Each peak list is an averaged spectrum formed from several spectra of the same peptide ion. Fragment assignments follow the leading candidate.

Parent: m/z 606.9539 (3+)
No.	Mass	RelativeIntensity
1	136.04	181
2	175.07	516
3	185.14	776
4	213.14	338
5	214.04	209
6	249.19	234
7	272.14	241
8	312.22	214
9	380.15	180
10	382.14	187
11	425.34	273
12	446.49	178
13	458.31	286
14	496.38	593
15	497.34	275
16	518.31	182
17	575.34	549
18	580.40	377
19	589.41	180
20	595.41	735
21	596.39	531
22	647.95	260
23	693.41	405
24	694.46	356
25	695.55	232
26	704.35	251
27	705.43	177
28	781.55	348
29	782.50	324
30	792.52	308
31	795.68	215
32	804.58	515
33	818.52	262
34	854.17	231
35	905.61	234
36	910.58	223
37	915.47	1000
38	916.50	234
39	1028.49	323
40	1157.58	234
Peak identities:
mz,ion
175.07,y1+
312.22,y2+
425.34,y3+
213.14,y3++
496.38,y4+
595.41,y5+
694.46,y6+
781.55,y7+
910.58,y8+
249.19,b2+
693.41,b6+
446.49,b8-H2O++
Call: TM[+15.9949]GLC[+57.0215]NTDQ[+0.9840]SVVALHR
Conf.: 85%
Lower-ranked matches: TM[+15.9949]GLC[+57.0215]N[+0.9840]TDQSVVALHR (confidence 15%)
The doubt is over which residue is modified.
Modifications: oxidation on M2, carbamidomethylation on C5 and deamidation on Q9; Molecular formula: C73H123N23O27S2; Explained intensity: 33%; Residues the ladder does not order: T1-M2, G3-N6, T7-D8

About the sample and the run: The sample was obtained from Zea mays. Precursors were fragmented using HCD. Fragment tolerance: 0.5 m/z.